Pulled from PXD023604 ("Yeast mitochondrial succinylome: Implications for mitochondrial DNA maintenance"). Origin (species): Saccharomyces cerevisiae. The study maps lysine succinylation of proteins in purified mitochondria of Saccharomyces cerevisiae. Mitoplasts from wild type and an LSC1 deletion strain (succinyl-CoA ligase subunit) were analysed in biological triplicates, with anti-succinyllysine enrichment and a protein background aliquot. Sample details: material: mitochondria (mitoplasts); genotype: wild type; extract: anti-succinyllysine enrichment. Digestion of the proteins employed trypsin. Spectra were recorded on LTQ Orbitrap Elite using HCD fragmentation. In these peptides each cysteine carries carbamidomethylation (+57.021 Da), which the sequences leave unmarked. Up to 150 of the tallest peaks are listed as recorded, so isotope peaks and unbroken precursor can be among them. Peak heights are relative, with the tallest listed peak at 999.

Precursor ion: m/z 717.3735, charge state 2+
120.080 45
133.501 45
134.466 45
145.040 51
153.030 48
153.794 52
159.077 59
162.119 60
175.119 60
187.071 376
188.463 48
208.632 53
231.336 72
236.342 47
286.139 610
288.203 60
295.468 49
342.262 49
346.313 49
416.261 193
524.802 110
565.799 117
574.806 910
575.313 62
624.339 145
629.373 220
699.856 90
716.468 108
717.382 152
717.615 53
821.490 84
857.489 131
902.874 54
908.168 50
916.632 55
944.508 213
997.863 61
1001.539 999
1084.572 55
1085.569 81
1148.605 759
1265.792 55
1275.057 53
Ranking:
#1 DAVFGSK[Succinyl]NVQLR, probability 99%
Elemental formula: C62H100N18O21
Intensity explained: 74%
Bonds covered: 9 of 11
Source protein: DnaJ homolog 1, mitochondrial (MDJ1, P35191)
Neutral mass: 1432.732 Da
Annotation: 120.080 F immonium, 159.077 a2, 175.119 y1, 187.071 b2, 286.139 b3, 288.203 y2, 416.261 y3, 565.799 y9-H2O²⁺, 574.806 y9²⁺, 575.313 y9²⁺ isotope, 624.339 y10²⁺, 629.373 y5, 857.489 y6, 944.508 y7, 1001.539 y8, 1148.605 y9